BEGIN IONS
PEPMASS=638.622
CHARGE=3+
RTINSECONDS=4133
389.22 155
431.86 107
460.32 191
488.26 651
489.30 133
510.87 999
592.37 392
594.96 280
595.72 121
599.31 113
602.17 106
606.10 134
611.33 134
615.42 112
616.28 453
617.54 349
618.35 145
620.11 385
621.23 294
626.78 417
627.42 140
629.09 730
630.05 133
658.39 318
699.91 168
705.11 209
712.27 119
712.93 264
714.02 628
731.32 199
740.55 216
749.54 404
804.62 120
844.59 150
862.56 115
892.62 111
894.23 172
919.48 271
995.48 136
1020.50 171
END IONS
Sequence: GGC(+71.04)QAQDYTGGM(+15.99)GIVNGAK (likely, 70%) or none of these (long shot, 30%)
Neutral mass: 1912.844 Da
Peak labels: y4 389.22 | y5 488.26 | y7 658.39 | y9 862.56 | y9^2+ 431.86 | y10 919.48 | y10^2+ 460.32 | y11 1020.50 | y11^2+ 510.87 | y12^2+ 592.37 | y15^2+ 749.54 | b6 616.28 | b7 731.32 | b8 894.23 | b9 995.48 | b12^2+ 629.09 | y15-H2O^2+ 740.55 | y14^2+ or b14^2+ 714.02 | y5 iso1 489.30

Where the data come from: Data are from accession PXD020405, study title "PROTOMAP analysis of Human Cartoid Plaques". Material from Homo sapiens was analysed. Sample details: material: carotid atherosclerotic plaque tissue; clinical group: carotid atherosclerosis; method: SDS-PAGE in-gel tryptic digest, label-free LC-MS/MS; fraction: gel band 3. enzyme=trypsin. Fragmentation: CID. The fragment scans are low resolution (about ±0.5 m/z).